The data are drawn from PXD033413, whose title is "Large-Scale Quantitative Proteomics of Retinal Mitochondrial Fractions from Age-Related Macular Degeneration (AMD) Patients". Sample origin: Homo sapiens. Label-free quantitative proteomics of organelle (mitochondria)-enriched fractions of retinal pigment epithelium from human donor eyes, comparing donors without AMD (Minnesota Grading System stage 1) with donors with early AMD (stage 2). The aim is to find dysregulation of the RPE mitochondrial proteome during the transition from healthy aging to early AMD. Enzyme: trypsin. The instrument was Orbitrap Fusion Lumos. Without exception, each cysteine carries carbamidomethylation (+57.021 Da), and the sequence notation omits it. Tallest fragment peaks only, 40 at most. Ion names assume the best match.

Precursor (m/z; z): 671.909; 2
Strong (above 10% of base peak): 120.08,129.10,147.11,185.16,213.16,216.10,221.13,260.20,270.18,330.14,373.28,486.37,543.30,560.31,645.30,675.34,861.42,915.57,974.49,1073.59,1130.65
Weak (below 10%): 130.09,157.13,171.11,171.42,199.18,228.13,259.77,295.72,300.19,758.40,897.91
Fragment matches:
147.11: y1
260.20: y2
373.28: y3
486.37: y4
915.57: y8
1130.65: y10
213.16: b2
300.19: b3
129.10: y1-18
130.09: y1-17
185.16: a2
216.10: int(SQ)
330.14: int(SQN)
Peptide: LVSQNMALILLK [99%]
Modifications: none | Chemical formula: C61H111N15O16S | Bond coverage: 7 of 11 | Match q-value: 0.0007 | Protein's organism: Homo sapiens | Neutral mass: 1341.803 Da